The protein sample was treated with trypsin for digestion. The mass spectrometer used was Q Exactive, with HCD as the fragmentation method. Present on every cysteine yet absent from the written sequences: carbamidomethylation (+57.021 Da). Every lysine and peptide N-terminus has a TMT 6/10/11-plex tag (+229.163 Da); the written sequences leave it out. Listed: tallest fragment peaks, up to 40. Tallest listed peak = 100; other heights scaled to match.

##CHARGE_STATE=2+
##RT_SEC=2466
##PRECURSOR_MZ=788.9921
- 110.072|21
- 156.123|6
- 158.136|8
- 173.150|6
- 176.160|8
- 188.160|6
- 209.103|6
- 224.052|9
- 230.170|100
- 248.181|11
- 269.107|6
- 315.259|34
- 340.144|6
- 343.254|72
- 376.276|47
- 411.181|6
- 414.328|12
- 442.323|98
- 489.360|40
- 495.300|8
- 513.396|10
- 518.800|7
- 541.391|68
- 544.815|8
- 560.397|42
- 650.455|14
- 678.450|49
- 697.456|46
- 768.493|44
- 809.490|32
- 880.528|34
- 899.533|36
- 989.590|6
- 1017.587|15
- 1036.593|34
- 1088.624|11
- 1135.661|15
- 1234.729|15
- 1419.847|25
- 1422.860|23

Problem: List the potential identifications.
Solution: IVVHMAHALK (confidence 99%)

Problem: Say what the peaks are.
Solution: 110.072 [imm(H)]; 209.103 [internal AH]; 230.170 [whole tag]; 269.107 [internal HM]; 315.259 [a1]; 340.144 [internal HMA]; 343.254 [b1]; 376.276 [y1]; 411.181 [internal MAHA]; 414.328 [a2]; 442.323 [b2]; 489.360 [y2]; 513.396 [a3]; 518.800 [y7(2+)]; 541.391 [b3]; 544.815 [b8(2+)]; 560.397 [y3]; 650.455 [a4]; 678.450 [b4]; 697.456 [y4]; 768.493 [y5]; 809.490 [b5]; 880.528 [b6]; 899.533 [y6]; 989.590 [a7]; 1017.587 [b7]; 1036.593 [y7]; 1088.624 [b8]; 1135.661 [y8]; 1234.729 [y9]

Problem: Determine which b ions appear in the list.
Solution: b1, b2, b3, b4, b5, b6, b7 and b8.

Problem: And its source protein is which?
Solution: Acetyl-CoA acetyltransferase, mitochondrial (Acat1, Q8QZT1), residues 391 to 400.

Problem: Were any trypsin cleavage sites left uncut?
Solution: Zero missed sites.

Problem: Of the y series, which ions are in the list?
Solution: y1, y2, y3, y4, y5, y6, y7, y8 and y9.